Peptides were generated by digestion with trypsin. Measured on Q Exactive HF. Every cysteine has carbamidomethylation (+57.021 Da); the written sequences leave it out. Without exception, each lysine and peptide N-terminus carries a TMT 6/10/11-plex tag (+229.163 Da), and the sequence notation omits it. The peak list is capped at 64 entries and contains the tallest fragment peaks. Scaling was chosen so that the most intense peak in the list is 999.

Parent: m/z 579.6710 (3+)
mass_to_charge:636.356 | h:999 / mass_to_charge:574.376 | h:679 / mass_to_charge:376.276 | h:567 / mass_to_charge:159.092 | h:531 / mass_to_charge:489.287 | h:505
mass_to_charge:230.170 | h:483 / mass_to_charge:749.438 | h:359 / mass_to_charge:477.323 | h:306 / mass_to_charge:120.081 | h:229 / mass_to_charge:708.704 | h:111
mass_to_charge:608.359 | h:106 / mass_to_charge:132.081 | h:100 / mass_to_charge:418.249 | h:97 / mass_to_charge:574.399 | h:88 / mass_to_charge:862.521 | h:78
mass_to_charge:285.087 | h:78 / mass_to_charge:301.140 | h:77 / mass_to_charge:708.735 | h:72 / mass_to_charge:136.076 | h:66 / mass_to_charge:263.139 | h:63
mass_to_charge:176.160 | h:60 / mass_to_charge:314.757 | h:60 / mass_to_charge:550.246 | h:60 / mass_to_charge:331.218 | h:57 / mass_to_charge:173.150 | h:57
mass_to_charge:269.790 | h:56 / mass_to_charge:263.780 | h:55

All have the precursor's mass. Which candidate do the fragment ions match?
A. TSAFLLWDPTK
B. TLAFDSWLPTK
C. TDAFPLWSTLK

Option: A; peptide: TSAFLLWDPTK. The b and y ion matches total 9 for A, 4 for B and 2 for C.

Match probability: 0.99
Ion assignments:
Imm-F	120.081
Imm-W	159.092
cleaved tag	230.170
b1	331.218
y1	376.276
b2	418.249
y2	477.323
b3	489.287
y3	574.376
a4	608.359
b4	636.356
b5	749.438
b6	862.521